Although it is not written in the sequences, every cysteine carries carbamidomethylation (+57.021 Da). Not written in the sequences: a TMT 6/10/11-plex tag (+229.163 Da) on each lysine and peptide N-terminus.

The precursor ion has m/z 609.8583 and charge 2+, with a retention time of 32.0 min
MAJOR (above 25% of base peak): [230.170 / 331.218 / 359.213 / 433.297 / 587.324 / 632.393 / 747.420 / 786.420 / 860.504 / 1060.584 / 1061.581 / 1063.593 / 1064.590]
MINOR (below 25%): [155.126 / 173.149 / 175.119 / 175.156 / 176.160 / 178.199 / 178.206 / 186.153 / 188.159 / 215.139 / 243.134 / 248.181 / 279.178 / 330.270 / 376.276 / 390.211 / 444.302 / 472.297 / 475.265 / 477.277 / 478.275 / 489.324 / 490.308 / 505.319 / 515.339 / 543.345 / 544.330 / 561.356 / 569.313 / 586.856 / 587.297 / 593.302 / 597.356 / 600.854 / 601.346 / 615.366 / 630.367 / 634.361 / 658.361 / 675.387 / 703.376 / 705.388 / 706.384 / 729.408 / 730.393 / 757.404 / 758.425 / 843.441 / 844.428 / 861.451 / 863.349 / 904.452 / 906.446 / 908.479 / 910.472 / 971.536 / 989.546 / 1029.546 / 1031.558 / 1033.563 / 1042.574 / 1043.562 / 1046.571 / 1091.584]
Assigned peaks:
- b3, 587.32
- y4, 632.39
- whole tag, 230.17
- b1, 359.21
- y5, 747.42
- y6, 860.50
- y2, 433.30
- b5, 786.42
- a1, 331.22
- b4, 658.36
- y3, 561.36
- b2, 472.30
- y1, 376.28
- b6, 843.44
- a2, 444.30
- a5, 758.43
- precursor-H2O(2+), 600.85
- precursor-NH3(2+), 601.35
- y3-NH3, 544.33
- a4, 630.37
- y5-NH3, 730.39
- y4-NH3, 615.37
- y3-H2O, 543.35
- b3-H2O, 569.31
- y5-H2O, 729.41
Rank 1: EIDAQGK (99%)
Elemental formula: C47[13C]8H93N11[15N]2O17 | Mass error: -0.1 ppm | Precursor neutral mass: 1217.702 Da | Residues whose order the peaks leave open: none

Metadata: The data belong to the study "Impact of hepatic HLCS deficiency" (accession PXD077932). Derived from Mus musculus. The sample: run type: fraction series; material: liver; genotype: Hlcs floxed; time: 24 h fasted; tmt mix: eGFP-injected control and iCre-injected Hlcs liver knockout; fraction: 17. The protease here was trypsin. Acquisition details: instrument Orbitrap Fusion Lumos, fragmentation HCD.